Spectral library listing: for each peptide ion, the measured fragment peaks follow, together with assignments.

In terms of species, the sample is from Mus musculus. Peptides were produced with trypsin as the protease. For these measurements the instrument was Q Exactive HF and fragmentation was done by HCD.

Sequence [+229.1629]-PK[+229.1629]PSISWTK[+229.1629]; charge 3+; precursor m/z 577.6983
101.071 16
102.055 13
120.081 7
136.076 10
158.092 8
159.092 8 imm W
173.150 6
175.119 17
186.153 8
188.160 8
229.167 5
230.170 100 whole tag
241.082 6
270.108 5
273.212 6
293.113 5
301.207 9
301.890 5
305.160 8
322.187 25
328.746 21
342.744 13 b2++
344.249 6
376.275 29 y1
386.260 10
402.255 12
420.789 15
431.281 6
434.786 19 b4++
451.230 7
459.276 78
477.323 30 y2
477.833 7
491.329 8 b5++
527.353 7
529.365 7
530.362 8
534.844 11 b6++
544.365 21
572.360 37
589.387 8
613.887 9
614.293 14
656.486 5 a2
663.403 18 y3
684.481 8 b2
700.419 13
743.336 7
750.435 31 y4
751.461 5
751.962 5
786.979 10
787.479 24
788.984 24
863.519 6 y5
901.405 11
950.550 6 y6
953.655 5
1031.447 5
1047.604 35 y7
1068.684 5 b6
1416.825 9
1420.844 8
1422.840 6
Posterior probability: 0.99

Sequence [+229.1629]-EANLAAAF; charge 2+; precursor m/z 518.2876
103.055 2
110.071 2
115.050 1
115.087 4 int. AA-CO
120.081 34 imm F
136.076 1
143.082 5 int. AA
149.059 1
159.091 2
166.086 39 y1
170.060 2
171.076 1
183.113 2
190.068 3
191.118 2
192.626 1
230.170 11 whole tag
237.123 7 y2
272.650 3
301.888 6
318.206 1
322.671 2
329.192 3
331.217 3 a1
343.254 2
359.213 8 b1
376.276 5
400.275 1
402.255 1 a2
418.249 1
419.253 5
430.250 12 b2
446.245 2
447.248 13
447.276 1
472.296 2
487.307 2
490.291 3
504.335 1
513.361 3
516.298 6 a3
543.288 1
544.293 100 b3
584.397 4
629.382 21 a4
632.391 2
644.336 1
656.392 1
657.343 1
657.377 77 b4
697.480 1
700.419 5 a5
711.387 2 b5-NH3
728.376 1
728.414 37 b5
771.457 2 a6
799.452 9 b6
Posterior probability: 0.99

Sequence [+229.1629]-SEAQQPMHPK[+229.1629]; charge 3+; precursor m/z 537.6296
101.071 16 imm Q
102.055 2 imm E
104.053 2 imm M
110.072 75 imm H
153.102 3
173.150 3
175.119 6
188.160 2
207.558 5
207.564 2
229.167 2
230.170 33 whole tag
235.119 2 int. HP
237.168 3 y2++
240.098 4
241.112 2 int. MH-CO
248.181 10
259.144 3
269.106 2 int. MH
287.686 2
301.884 5
305.698 4 y3++
317.202 4 b1
318.213 3
319.210 2
323.173 5
330.270 2
331.687 2
366.159 3 int. PMH
367.229 5
376.275 23 y1
387.203 2
418.249 3 a2
446.245 20 b2
454.263 4
459.317 2
472.325 6
473.328 100 y2
489.287 4 a3
499.271 5 b3-H2O
507.351 2
517.282 32 b3
528.854 4
534.308 11
574.367 2
587.315 2
592.377 2 y3-H2O
610.387 5 y3
617.346 10 a4
645.341 37 b4
658.363 2
660.346 3
662.367 9
745.404 9 a5
772.397 2
773.399 37 b5
838.480 4 y5
870.452 5 b6
915.600 2
916.599 5
918.611 5
956.473 3
973.498 4 a7
1001.492 6 b7
Posterior probability: 0.99

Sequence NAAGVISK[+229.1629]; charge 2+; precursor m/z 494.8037
110.072 3
113.071 7
115.050 2
120.081 3
136.076 6
141.066 15
143.082 5 int. AA
158.092 48 a2
169.061 12 b2-NH3
173.150 2
175.119 3
176.160 2
183.113 3
185.165 2
186.087 58 b2
188.103 3
195.076 2
198.087 23
200.103 5 int. AAG
200.139 2
212.103 3
212.139 3
216.098 9
228.098 3
228.134 8 int. AGV
229.130 4 a3
230.170 40 whole tag
239.114 6 b3-H2O
240.098 18 b3-NH3
240.134 9
243.109 3
248.181 4
252.098 2
257.124 24 b3
269.124 4
271.140 4
271.176 3
281.161 4
297.119 9 b4-NH3
297.155 6
299.171 3 int. AAGV
301.881 4
309.156 2
311.171 4
314.146 27 b4
315.166 3
342.177 2
358.229 3 y5-NH3++
368.193 7
376.276 44 y1
385.219 2 a5
413.215 3 b5
429.284 3
445.297 3 y2-H2O
463.308 100 y2
477.323 3
533.277 6
558.382 4 y3-H2O
574.376 10
576.392 86 y3
586.375 3
675.461 13 y4
732.482 33 y5
803.519 13 y6
Posterior probability: 0.99